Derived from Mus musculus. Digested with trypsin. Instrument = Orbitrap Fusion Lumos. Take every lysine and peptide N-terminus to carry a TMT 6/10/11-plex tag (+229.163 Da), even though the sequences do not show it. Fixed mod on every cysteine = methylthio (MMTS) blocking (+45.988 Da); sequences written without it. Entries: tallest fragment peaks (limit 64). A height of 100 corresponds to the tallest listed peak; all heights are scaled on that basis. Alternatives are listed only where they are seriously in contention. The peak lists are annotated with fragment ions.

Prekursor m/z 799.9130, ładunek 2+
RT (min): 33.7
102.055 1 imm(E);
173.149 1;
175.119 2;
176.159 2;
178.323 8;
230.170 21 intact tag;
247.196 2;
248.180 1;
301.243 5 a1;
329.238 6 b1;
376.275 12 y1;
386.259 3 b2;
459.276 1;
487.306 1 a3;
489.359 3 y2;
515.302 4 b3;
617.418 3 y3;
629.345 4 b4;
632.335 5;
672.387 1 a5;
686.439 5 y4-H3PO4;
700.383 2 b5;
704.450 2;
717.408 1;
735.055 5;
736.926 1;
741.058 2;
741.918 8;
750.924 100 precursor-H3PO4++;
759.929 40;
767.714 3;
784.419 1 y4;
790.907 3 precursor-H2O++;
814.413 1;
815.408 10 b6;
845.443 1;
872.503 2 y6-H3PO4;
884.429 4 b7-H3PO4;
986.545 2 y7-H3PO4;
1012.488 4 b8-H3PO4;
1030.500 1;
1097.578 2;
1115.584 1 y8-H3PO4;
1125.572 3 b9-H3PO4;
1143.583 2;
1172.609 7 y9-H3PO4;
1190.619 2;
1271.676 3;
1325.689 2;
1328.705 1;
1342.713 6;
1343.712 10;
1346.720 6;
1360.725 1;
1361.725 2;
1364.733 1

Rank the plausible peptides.
VGENADS[Phospho]QIK
Estimated confidence: very high

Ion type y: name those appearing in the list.
y1, y2, y3 and y4.

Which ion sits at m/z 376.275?
The ion observed at m/z 376.275 is y1. It represents the last residue (K), charge 1+.

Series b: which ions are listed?
b1, b2, b3, b4, b5 and b6.

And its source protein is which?
Histone H1.0 (H1-0, P10922), residues 60 to 69 (shared; other genes: 1).